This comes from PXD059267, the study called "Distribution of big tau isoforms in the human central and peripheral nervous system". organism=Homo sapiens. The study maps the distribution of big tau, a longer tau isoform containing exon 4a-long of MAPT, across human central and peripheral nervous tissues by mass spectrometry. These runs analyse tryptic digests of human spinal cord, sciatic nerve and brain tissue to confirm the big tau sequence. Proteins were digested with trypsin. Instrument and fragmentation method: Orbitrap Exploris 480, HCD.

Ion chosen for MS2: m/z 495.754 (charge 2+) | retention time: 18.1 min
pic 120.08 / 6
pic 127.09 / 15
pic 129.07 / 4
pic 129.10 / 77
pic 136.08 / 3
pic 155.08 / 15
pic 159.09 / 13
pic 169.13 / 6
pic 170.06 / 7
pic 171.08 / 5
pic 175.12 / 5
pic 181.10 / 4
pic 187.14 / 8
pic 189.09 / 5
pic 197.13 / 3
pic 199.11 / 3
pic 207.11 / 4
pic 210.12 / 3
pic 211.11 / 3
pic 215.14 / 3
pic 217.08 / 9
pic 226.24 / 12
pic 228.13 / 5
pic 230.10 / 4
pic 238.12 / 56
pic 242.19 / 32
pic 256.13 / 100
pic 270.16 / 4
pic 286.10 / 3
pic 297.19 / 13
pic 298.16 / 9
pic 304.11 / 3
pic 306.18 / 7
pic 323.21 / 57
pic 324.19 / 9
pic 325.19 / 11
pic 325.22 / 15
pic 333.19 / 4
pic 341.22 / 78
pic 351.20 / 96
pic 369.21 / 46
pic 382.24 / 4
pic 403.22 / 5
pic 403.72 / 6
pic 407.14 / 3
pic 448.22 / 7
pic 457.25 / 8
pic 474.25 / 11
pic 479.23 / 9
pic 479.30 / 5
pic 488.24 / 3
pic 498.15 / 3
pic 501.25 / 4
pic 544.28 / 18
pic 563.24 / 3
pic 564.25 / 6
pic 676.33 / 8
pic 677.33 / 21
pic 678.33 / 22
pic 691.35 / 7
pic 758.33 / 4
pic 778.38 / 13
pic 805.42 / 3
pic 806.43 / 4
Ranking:
1. WKIDGSER: 0.70
Observed mass: 989.493 Da
What each peak is:
pic 120.08 / 6 unassigned
pic 127.09 / 15 unassigned
pic 129.07 / 4 unassigned
pic 129.10 / 77 unassigned
pic 136.08 / 3 unassigned
pic 155.08 / 15 unassigned
pic 159.09 / 13 immonium W
pic 169.13 / 6 unassigned
pic 170.06 / 7 unassigned
pic 171.08 / 5 unassigned
pic 175.12 / 5 y1
pic 181.10 / 4 unassigned
pic 187.14 / 8 unassigned
pic 189.09 / 5 unassigned
pic 197.13 / 3 unassigned
pic 199.11 / 3 unassigned
pic 207.11 / 4 unassigned
pic 210.12 / 3 unassigned
pic 211.11 / 3 unassigned
pic 215.14 / 3 unassigned
pic 217.08 / 9 unassigned
pic 226.24 / 12 unassigned
pic 228.13 / 5 unassigned
pic 230.10 / 4 unassigned
pic 238.12 / 56 unassigned
pic 242.19 / 32 unassigned
pic 256.13 / 100 unassigned
pic 270.16 / 4 unassigned
pic 286.10 / 3 unassigned
pic 297.19 / 13 unassigned
pic 298.16 / 9 b2-NH3
pic 304.11 / 3 unassigned
pic 306.18 / 7 unassigned
pic 323.21 / 57 unassigned
pic 324.19 / 9 unassigned
pic 325.19 / 11 unassigned
pic 325.22 / 15 unassigned
pic 333.19 / 4 unassigned
pic 341.22 / 78 unassigned
pic 351.20 / 96 unassigned
pic 369.21 / 46 unassigned
pic 382.24 / 4 unassigned
pic 403.22 / 5 unassigned
pic 403.72 / 6 unassigned
pic 407.14 / 3 unassigned
pic 448.22 / 7 y4
pic 457.25 / 8 unassigned
pic 474.25 / 11 unassigned
pic 479.23 / 9 unassigned
pic 479.30 / 5 unassigned
pic 488.24 / 3 unassigned
pic 498.15 / 3 unassigned
pic 501.25 / 4 unassigned
pic 544.28 / 18 unassigned
pic 563.24 / 3 y5
pic 564.25 / 6 unassigned
pic 676.33 / 8 y6
pic 677.33 / 21 unassigned
pic 678.33 / 22 unassigned
pic 691.35 / 7 unassigned
pic 758.33 / 4 unassigned
pic 778.38 / 13 unassigned
pic 805.42 / 3 unassigned
pic 806.43 / 4 unassigned